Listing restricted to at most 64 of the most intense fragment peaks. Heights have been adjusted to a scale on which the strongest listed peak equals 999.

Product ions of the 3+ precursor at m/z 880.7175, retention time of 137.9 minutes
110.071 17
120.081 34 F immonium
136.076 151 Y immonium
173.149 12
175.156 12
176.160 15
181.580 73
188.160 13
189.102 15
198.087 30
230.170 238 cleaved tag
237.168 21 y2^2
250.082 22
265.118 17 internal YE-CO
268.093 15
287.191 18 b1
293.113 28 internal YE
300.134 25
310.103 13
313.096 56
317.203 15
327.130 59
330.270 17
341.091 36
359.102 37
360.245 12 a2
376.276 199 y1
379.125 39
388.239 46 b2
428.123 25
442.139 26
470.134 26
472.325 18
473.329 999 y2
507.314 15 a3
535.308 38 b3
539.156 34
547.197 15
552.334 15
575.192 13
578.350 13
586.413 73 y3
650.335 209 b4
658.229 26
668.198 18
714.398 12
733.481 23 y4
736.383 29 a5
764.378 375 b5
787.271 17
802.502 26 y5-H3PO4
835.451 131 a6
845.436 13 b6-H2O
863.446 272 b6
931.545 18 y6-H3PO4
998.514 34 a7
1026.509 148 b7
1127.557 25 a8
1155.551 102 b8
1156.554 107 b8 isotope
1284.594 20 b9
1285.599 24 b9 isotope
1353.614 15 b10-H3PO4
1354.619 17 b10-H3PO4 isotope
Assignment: (tmt)-GTFDNVYEES(ph)C(cam)ES(ph)FLPK(tmt) [99%]
Mods: a TMT 6/10/11-plex tag on the N-terminus, phosphorylation on S10, carbamidomethylation on C11, phosphorylation on S13 and a TMT 6/10/11-plex tag on K17; Precursor mass error: -0.1 ppm; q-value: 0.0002; Measured neutral mass: 2639.131 Da

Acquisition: Organism of origin: Plasmodium falciparum 3D7. Recorded for this sample: strain: 3D7 DiCre PP7-HA:loxP; material: schizonts (saponin-lysed parasite pellet); medium: RPMI 1640 with Albumax II in human erythrocytes; extract: SMOAC phosphopeptide enrichment, basic reversed-phase fractionation; tmt channels: vehicle (DMSO) vs rapamycin-induced PP7 disruption, 5 each; fraction: fraction 4. Enzyme used for proteolysis: trypsin. Data were collected with HCD fragmentation on Orbitrap Eclipse.